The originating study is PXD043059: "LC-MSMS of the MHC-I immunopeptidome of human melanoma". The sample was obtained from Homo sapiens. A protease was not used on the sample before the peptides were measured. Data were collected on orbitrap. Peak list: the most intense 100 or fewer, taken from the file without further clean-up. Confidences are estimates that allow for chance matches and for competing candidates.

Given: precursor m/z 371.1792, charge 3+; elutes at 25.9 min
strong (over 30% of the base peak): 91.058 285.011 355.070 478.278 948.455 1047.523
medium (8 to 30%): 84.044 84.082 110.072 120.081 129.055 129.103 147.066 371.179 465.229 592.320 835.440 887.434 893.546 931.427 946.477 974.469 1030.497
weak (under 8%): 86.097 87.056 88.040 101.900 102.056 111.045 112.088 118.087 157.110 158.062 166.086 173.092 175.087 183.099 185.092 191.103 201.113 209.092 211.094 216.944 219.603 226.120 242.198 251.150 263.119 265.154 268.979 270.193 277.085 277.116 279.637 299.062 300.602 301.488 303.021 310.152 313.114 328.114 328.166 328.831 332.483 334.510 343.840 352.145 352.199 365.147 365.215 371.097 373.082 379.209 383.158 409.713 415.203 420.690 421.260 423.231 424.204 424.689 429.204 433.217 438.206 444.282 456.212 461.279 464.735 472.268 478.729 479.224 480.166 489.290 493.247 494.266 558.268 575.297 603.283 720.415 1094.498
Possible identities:
- M(ox)EDKNGRFV [99%]
Molecular formula: C46H74N14O16S
Error: +2.7 ppm
Explained intensity: 26%
Backbone bonds with an ion: 7 of 8
Order taken from the database: M1-E2
Matched peaks:
84.04,E-H2O immonium
84.08,K-NH3 immonium
87.06,N immonium
88.04,D immonium
102.06,E immonium
112.09,R-NH3 immonium
118.09,y1
120.08,F immonium
265.15,y2
277.09,b2
328.11,b3-CH4SO
352.20,y6-NH3^2+
371.18,prec^3+
409.71,y7-NH3^2+
421.26,y3
456.21,b4-CH4SO
478.28,y4
575.30,y5-NH3
592.32,y5
720.42,y6
835.44,y7
946.48,y8-H2O